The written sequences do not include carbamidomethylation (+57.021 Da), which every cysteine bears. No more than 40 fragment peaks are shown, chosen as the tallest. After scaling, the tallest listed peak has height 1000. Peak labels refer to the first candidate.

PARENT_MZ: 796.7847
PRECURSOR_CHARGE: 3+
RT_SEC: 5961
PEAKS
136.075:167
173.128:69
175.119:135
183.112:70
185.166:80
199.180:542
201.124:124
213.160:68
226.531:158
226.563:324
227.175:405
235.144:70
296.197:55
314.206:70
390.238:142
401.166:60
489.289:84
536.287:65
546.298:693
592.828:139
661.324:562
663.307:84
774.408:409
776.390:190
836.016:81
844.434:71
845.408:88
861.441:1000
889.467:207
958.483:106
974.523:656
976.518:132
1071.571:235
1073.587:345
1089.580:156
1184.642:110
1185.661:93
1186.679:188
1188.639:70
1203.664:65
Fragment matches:
136.075: imm. Y
173.128: int(LS-CO)
175.119: y1
183.112: int(LS-H2O)
185.166: int(LV-CO)
199.180: a2
201.124: int(LS)
213.160: int(LV)
227.175: b2
296.197: int(ILS-H2O)
314.206: int(ILS)
390.238: b3
401.166: int(DDGI)
546.298: y5
661.324: y6
774.408: y7
861.441: y8
889.467: b8
974.523: y9
1071.571: b10-H2O
1073.587: y10
1089.580: b10
1186.679: y11
Top candidate: LIYVDDGILSLLVLSIDGTNVR 99%
Elemental formula: C108H182N26O34
Precursor error: +0.5 ppm
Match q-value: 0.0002
From protein: Pyruvate kinase (FOMPIDRAFT_87594, S8EID1)
Protein positions: 167-188
Neutral mass: 2387.332 Da

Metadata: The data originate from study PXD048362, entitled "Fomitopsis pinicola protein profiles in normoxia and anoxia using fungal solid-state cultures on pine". organism=Fomitopsis pinicola. The digesting enzyme was trypsin. Run on Orbitrap Exploris 480.